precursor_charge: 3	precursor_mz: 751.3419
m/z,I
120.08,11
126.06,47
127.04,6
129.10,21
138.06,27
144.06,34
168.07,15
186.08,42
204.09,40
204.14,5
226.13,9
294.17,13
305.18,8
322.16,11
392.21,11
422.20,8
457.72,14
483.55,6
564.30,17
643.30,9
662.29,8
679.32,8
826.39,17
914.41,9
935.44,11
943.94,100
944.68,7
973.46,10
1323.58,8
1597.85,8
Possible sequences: {"HRHPDEAAFFDTASTGK and O-linked sugar of composition HexNAc1Hex1 (+365.132 Da), position not fixed by the fragments": "90%"}
Observed mass: 2251.004 Da
Ion assignments:
m/z 120.08: imm F
m/z 129.10: y1-H2O
m/z 138.06: HexNAc fragment oxonium
m/z 144.06: HexNAc fragment oxonium
m/z 168.07: HexNAc-2H2O oxonium
m/z 186.08: HexNAc-H2O oxonium
m/z 204.09: HexNAc oxonium
m/z 204.14: y2
m/z 294.17: b2
m/z 305.18: y3
m/z 322.16: b5++
m/z 392.21: y4
m/z 422.20: b7++
m/z 457.72: b8++
m/z 564.30: y6
m/z 643.30: b5
m/z 662.29: b11++
m/z 679.32: y7
m/z 826.39: y8
m/z 914.41: b8
m/z 943.94: Y0++
m/z 973.46: y9
m/z 1323.58: b11

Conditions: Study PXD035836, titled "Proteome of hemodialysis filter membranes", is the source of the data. In terms of species, the sample is from Homo sapiens. Sample conditions: material: hemodialysis membrane eluate; clinical group: end stage renal disease; treatment: hemodialysis; extract: chaotropic buffer elution; time: day 5; method: Orbitrap Exploris 480 with FAIMS. Digestion of the proteins employed trypsin. Ions fragmented via HCD.